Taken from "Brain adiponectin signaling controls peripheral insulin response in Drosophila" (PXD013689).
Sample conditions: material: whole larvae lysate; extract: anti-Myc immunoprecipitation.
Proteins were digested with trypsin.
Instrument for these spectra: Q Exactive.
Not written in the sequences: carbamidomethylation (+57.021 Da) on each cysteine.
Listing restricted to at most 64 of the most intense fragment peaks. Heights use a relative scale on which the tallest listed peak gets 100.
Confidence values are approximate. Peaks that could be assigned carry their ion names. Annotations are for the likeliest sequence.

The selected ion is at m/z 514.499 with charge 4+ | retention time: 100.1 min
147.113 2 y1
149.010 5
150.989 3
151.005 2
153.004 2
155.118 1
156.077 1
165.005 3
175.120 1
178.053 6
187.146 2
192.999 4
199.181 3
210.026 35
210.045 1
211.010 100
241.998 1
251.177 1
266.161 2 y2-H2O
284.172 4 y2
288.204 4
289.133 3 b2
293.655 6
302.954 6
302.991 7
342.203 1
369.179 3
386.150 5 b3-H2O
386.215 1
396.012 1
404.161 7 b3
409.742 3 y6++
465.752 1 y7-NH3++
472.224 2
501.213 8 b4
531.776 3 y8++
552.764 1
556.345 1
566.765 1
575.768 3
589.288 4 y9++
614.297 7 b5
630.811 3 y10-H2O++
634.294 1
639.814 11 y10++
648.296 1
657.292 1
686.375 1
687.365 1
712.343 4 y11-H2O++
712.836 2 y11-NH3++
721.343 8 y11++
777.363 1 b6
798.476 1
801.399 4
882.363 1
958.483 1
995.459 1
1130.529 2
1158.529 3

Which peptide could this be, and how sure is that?
CKDPLYTDDEHRQIHK (99%)